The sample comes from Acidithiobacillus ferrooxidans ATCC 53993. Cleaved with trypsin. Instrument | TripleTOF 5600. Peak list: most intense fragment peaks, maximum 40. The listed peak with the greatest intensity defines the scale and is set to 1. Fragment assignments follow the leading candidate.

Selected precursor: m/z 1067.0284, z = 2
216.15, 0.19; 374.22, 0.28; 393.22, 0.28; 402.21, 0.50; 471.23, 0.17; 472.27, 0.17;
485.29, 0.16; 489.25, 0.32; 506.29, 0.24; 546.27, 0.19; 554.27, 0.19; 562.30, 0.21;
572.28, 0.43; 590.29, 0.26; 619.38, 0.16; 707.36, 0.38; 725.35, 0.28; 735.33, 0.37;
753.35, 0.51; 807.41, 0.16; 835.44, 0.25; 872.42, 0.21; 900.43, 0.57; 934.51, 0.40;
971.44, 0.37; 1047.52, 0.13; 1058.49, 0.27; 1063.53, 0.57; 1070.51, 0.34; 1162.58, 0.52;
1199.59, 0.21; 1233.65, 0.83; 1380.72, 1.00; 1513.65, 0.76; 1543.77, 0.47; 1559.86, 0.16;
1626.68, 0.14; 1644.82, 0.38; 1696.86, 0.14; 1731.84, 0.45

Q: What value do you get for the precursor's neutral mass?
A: 2132.042 Da, obtained as 2 × (m/z − 1.00728).

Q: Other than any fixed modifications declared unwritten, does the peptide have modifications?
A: Yes (an iTRAQ 4-plex tag on the N-terminus).

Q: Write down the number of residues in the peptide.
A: Length: 18 residues.

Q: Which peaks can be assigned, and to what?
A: a(3) (374.22), b(3) (402.21), b(4)-H2O (471.23), b(4) (489.25), y(5)-NH3 (562.30), b(5)-H2O (572.28), b(5) (590.29), a(6) (725.35), b(6)-H2O (735.33), b(6) (753.35), y(7) (835.44), a(7) (872.42), b(7) (900.43), y(8) (934.51), b(8) (971.44), y(9) (1063.53), b(9) (1070.51), b(10) (1199.59), y(11) (1233.65), y(12) (1380.72), y(13) (1543.77), y(14) (1644.82), y(15) (1731.84)

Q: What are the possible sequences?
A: {"(itraq4)-AGESTYFAVEVQQSGLFR": 0.99}

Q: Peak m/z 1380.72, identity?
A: The peak at m/z 1380.72 comes from y(12), that is, the last 12 residues (FAVEVQQSGLFR), charge 1+.

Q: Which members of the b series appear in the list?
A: b3, b4, b5, b6, b7, b8, b9 and b10.

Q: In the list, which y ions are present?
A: y7, y8, y9, y11, y12, y13, y14 and y15.